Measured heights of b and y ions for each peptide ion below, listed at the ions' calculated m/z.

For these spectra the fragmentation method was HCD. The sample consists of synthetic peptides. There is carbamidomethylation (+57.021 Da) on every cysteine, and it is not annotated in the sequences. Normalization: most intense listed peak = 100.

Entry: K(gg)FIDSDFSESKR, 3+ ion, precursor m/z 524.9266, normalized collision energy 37
(175.119 32) y1
(195.627 3) y3^2+
(303.214 8) y2
(303.664 12) y5^2+
(377.198 12) y6^2+
(390.246 31) y3
(434.712 3) y7^2+
(478.228 8) y8^2+
(503.298 14) b3
(519.289 39) y4
(535.741 10) y9^2+
(592.283 10) y10^2+
(606.321 100) y5
(618.325 8) b4
(665.817 3) y11^2+
(705.357 5) b5
(753.389 36) y6
(820.384 16) b6
(868.416 13) y7
(955.448 22) y8
(1054.484 2) b8
(1070.475 37) y9
(1183.559 7) y10

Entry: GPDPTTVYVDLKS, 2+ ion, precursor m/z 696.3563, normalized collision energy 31
(155.081 43) b2
(234.145 33) y2
(270.108 100) b3
(347.229 28) y3
(367.161 5) b4
(462.256 22) y4
(468.209 4) b5
(561.324 12) y5
(561.806 41) y10^2+
(569.257 8) b6
(667.846 4) y12^2+
(668.325 17) b7
(724.388 33) y6
(823.456 14) y7
(831.388 3) b8
(924.504 23) y8
(930.457 4) b9
(1025.551 17) y9
(1045.484 8) b10
(1122.604 67) y10
(1158.568 5) b11
(1237.631 23) y11

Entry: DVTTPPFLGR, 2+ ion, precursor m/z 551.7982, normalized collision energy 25
(215.103 22) b2
(232.140 2) y2
(316.150 10) b3
(343.703 68) y6^2+
(394.227 5) y7^2+
(417.198 5) b4
(444.751 3) y8^2+
(589.346 8) y5
(686.398 100) y6
(787.446 19) y7
(888.494 29) y8

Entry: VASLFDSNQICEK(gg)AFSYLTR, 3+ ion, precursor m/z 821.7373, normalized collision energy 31
(171.113 77) b2
(175.119 25) y1
(258.145 72) b3
(276.167 27) y2
(371.229 7) b4
(389.251 30) y3
(550.298 9) y8^2+
(552.314 30) y4
(639.346 74) y5
(694.835 44) y10^2+
(751.377 13) y11^2+
(786.414 80) y6
(815.406 12) y12^2+
(857.452 99) y7
(872.428 14) y13^2+
(915.944 40) y14^2+
(973.457 49) y15^2+
(1037.981 9) b17^2+
(1046.991 100) y16^2+
(1099.589 29) y8
(1103.533 10) y17^2+
(1147.050 30) y18^2+
(1182.568 10) y19^2+
(1228.632 18) y9
(1388.663 65) y10
(1501.747 28) y11

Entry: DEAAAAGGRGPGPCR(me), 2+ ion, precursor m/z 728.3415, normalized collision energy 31
(189.135 8) y1
(245.077 9) b2
(316.114 16) b3
(387.151 11) b4
(407.211 1) y7^2+
(458.188 8) b5
(464.233 2) y9^2+
(499.751 3) y10^2+
(529.225 2) b6
(535.270 3) y11^2+
(570.788 4) y12^2+
(600.292 4) y5
(606.307 41) y13^2+
(657.314 11) y6
(670.828 100) y14^2+
(799.369 7) b9
(856.391 3) b10
(1010.465 2) b12
(1267.548 5) b14

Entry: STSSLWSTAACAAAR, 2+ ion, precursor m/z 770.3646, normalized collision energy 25
(175.119 4) y1
(189.087 3) b2
(246.156 7) y2
(317.193 5) y3
(363.151 6) b4
(388.230 6) y4
(476.235 16) b5
(532.751 3) y10^2+
(548.261 14) y5
(589.293 2) y11^2+
(619.298 30) y6
(662.314 14) b6
(676.325 4) y13^2+
(690.335 28) y7
(749.346 4) b7
(791.383 35) y8
(850.394 2) b8
(878.415 100) y9
(921.431 3) b9
(992.468 2) b10
(1064.494 98) y10
(1177.578 9) y11
(1264.610 4) y12
(1351.642 3) y13

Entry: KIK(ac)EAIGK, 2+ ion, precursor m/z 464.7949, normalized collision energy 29
(147.113 33) y1
(204.134 100) y2
(242.186 6) b2
(306.689 2) b5^2+
(317.218 19) y3
(344.205 1) y6^2+
(388.255 18) y4
(400.747 5) y7^2+
(412.292 8) b3
(517.298 18) y5
(541.334 11) b4
(612.372 34) b5
(687.404 70) y6
(725.456 38) b6
(782.477 16) b7
(800.488 60) y7

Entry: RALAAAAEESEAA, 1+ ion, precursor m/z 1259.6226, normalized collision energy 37
(228.146 24) b2
(341.230 27) b3
(412.267 42) b4
(625.378 25) b7
(754.421 100) b8
(883.463 81) b9
(1099.538 92) b11
(1170.575 34) b12

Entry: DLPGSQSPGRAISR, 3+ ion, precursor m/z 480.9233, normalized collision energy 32
(175.119 3) y1
(229.118 5) b2
(378.727 4) y7^2+
(422.243 6) y8^2+
(446.272 1) y4
(486.273 5) y9^2+
(529.789 24) y10^2+
(558.299 87) y11^2+
(606.826 100) y12^2+

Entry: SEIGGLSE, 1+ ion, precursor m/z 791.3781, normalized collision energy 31
(148.060 7) y1
(217.082 80) b2
(235.092 100) y2
(330.166 24) b3
(348.177 9) y3
(387.187 28) b4
(444.209 83) b5
(462.219 20) y5
(557.293 35) b6
(575.304 30) y6
(644.325 6) b7

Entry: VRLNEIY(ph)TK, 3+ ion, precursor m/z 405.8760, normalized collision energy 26
(147.113 9) y1
(242.156 2) b4^2+
(248.160 13) y2
(256.177 6) b2
(302.641 2) y4^2+
(306.677 7) b5^2+
(369.261 2) b3
(483.304 23) b4
(491.190 100) y3
(558.776 6) y8^2+
(604.274 19) y4
(612.346 59) b5
(725.430 3) b6
(733.317 2) y5

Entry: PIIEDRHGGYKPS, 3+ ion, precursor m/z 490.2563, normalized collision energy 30
(106.050 5) y1
(203.103 83) y2
(211.144 36) b2
(324.228 3) b3
(331.198 3) y3
(451.236 10) y8^2+
(488.254 3) b9^2+
(508.749 10) y9^2+
(568.298 3) b5
(569.786 3) b10^2+
(573.270 22) y10^2+
(608.304 2) y6
(629.812 100) y11^2+
(633.833 14) b11^2+
(686.354 37) y12^2+
(745.363 3) y7